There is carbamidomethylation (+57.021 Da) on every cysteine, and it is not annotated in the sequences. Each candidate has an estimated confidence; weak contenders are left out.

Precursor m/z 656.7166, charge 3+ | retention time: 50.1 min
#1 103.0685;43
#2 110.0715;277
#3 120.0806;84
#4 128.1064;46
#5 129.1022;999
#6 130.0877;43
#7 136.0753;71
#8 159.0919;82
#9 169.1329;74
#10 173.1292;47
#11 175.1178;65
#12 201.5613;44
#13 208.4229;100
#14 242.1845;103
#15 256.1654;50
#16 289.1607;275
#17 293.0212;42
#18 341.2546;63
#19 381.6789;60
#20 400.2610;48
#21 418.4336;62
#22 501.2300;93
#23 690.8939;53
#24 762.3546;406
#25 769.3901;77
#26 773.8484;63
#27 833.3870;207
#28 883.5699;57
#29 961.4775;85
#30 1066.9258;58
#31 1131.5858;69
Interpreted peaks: y1 +R (175.12); y2 +N (289.16); y7 (762.35); y7 2+ (381.68); y8 +A (833.39); y9 +K (961.48); y11 +AV (1131.59); b2 +LK (242.18); b3 +V (341.25); immonium F (120.08)
Ranking:
1) LKVGLQVVAVKAPGFGDNR (90%)
Monoisotopic mass: 1967.1316 Da | Explained intensity: 37% | Bonds covered: 8 of 18 | From protein: 60 kDa heat shock protein, mitochondrial (HSPD1, P10809) | Location: 291-309 | Species: Homo sapiens | Observed mass: 1967.128 Da

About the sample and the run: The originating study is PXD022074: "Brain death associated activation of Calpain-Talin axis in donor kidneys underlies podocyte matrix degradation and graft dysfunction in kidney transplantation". The origin of the sample is Homo sapiens. Recorded for this sample: run type: fraction series; material: kidney cortex biopsy, pooled; fraction: gel slice 12. Enzyme used for proteolysis: trypsin. Instrument = Q Exactive HF.